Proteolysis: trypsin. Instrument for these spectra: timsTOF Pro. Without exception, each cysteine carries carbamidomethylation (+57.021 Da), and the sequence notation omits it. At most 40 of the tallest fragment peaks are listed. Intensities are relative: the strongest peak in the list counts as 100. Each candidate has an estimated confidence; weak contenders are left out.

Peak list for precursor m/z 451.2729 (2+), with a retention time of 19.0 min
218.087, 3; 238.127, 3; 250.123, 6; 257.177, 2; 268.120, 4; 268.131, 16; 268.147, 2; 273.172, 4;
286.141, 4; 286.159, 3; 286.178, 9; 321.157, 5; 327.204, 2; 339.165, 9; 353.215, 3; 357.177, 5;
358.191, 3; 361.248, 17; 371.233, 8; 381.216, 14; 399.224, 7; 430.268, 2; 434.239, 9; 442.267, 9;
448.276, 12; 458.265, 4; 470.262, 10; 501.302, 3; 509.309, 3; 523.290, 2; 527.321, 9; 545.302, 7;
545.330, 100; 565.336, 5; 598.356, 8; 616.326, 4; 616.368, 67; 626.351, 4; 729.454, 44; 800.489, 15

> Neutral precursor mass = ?
The expression (m/z − 1.00728) × 2 evaluates to 900.531 Da.

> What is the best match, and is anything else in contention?
TALAPSTIK
Conf.: confident

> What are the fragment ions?
268.131: internal-PST-H2O | 273.172: y5²⁺ | 286.141: internal-PST | 286.178: b3 | 357.177: internal-APST | 361.248: y3 | 399.224: internal-PSTI | 430.268: y4-H2O | 442.267: p-H2O²⁺ | 448.276: y4 | 523.290: b6-H2O | 527.321: y5-H2O | 545.330: y5 | 598.356: y6-H2O | 616.368: y6 | 729.454: y7 | 800.489: y8

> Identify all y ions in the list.
y3, y4, y5, y6, y7 and y8.